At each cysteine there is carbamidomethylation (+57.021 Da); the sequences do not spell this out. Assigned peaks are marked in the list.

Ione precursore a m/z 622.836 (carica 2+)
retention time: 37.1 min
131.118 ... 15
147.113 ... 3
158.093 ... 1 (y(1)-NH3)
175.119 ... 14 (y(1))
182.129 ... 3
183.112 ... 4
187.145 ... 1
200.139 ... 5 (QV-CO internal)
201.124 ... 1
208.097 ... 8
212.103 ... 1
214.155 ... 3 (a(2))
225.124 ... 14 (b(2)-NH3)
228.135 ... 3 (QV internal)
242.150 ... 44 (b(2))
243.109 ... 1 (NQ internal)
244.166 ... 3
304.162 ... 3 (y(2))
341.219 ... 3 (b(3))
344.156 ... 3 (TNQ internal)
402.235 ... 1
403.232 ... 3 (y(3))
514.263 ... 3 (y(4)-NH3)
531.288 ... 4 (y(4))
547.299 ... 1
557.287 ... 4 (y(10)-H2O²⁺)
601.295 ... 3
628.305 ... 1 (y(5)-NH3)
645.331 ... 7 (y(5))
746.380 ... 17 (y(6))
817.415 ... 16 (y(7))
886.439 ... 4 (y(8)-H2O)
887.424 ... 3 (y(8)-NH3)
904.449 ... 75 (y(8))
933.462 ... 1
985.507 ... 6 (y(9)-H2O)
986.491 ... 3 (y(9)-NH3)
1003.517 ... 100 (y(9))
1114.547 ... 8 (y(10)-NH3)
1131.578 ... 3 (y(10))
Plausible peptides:
1. IQVSATNQVER, very strong
Modified residues: none
Calculated monoisotopic mass: 1243.6521 Da
Explained intensity: 88%
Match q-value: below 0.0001
From protein: inositol-phosphate phosphatase (KK1_031050, A0A151RXN9)
Protein positions: 100-110
Taxon: Cajanus cajan
Residues the ladder does not order: none

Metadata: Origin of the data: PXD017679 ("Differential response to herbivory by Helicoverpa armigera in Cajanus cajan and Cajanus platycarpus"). The sample under study is from Cajanus cajan. The protease here was trypsin. Instrument = Q Exactive HF.